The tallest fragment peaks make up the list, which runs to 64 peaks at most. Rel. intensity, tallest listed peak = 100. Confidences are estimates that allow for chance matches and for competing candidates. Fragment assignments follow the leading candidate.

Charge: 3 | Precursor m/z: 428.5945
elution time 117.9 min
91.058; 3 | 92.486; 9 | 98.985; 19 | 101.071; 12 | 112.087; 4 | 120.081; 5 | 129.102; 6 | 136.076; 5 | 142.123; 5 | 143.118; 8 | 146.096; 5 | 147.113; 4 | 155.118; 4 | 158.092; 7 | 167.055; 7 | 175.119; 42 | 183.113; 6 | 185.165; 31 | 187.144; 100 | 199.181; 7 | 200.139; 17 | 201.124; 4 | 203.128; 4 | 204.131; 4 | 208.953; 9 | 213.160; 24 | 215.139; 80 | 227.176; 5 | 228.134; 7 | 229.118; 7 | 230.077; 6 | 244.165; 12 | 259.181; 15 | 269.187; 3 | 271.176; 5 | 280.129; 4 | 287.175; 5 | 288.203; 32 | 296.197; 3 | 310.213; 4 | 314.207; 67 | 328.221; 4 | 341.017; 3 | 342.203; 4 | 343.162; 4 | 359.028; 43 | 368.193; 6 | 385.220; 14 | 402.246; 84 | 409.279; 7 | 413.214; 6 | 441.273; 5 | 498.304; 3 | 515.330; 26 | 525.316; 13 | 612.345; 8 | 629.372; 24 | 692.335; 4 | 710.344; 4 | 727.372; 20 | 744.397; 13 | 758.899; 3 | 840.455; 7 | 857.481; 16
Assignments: {"175.119": "y1", "288.203": "y2", "402.246": "y3", "515.330": "y4", "629.372": "y5", "744.397": "y6", "857.481": "y7", "215.139": "b2", "314.207": "b3", "158.092": "y1-NH3", "271.176": "y2-NH3", "385.220": "y3-NH3", "498.304": "y4-NH3", "612.345": "y5-NH3", "727.372": "y6-NH3", "840.455": "y7-NH3", "296.197": "b3-H2O", "409.279": "b4-H2O", "187.144": "a2", "185.165": "int. LV-CO", "199.181": "int. LL-CO", "200.139": "int. NL-CO", "201.124": "int. LD-CO", "213.160": "int. LV", "227.176": "int. LL", "228.134": "int. NL", "229.118": "int. LD", "230.077": "int. DN", "342.203": "int. LLD", "343.162": "int. LDN", "441.273": "int. VLLD", "112.087": "immonium R-NH3"}
Proposed peptide: TLVLLDNLNIR, 99%
Elemental formula: C57H102N16O17 | Theoretical neutral mass: 1282.7609 Da | Mass error: +0.6 ppm | Intensity explained: 74% | Bond coverage: 9 of 10 | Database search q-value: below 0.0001 | Precursor neutral mass: 1282.762 Da

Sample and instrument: The sample originates from Dicentrarchus labrax. Sample conditions: material: liver; time: 85 days of feeding. Peptides were generated by digestion with trypsin. Instrument | Q Exactive.